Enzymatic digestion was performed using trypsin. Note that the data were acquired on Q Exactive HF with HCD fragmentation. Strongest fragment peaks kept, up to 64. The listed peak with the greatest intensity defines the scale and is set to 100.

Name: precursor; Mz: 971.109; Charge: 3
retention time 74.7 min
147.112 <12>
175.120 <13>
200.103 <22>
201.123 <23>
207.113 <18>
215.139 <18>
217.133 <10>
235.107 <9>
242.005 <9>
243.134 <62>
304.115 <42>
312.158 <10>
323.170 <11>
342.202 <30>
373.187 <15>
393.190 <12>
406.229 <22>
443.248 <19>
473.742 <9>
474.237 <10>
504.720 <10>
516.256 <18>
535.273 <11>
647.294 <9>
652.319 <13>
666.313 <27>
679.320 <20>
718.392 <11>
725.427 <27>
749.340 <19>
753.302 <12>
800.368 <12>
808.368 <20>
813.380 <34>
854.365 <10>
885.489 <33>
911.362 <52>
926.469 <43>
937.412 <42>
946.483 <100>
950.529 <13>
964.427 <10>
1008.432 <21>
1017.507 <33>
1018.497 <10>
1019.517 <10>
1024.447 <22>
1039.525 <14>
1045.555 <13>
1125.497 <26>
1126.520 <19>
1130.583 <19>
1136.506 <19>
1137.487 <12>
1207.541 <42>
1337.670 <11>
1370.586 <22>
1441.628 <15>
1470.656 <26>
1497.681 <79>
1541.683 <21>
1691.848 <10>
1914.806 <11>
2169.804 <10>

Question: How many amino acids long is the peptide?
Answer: It has 25 residues.

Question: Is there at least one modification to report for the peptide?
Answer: No, none.

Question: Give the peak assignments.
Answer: 147.112 = y(1) +K | 406.229 = y(4) +TSA | 535.273 = y(5) +E | 666.313 = y(6) +M | 813.380 = y(7) +F | 926.469 = y(8) +L | 1470.656 = y(13) | 516.256 = b(4) | 679.320 = b(5) +Y | 808.368 = b(6) +E | 937.412 = b(7) +E | 1008.432 = b(8) +A | 504.720 = b(8) 2+ | 1136.506 = b(9) +Q | 1207.541 = b(10) +A | 1370.586 = b(11) +Y | 1441.628 = b(12) +A | 201.123 = y(2)-NH3

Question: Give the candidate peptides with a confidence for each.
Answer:
1) RMVEYEEAQAYADDNSLLFMETSAK (prob. 0.99)

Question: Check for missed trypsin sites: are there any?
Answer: Uncut after R1; total 1.

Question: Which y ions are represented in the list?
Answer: y1, y4, y5, y6, y7, y8 and y13.

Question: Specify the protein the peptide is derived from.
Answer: RAB5B, member RAS onco family (RAB5B, F1MNI4), residues 141 to 165.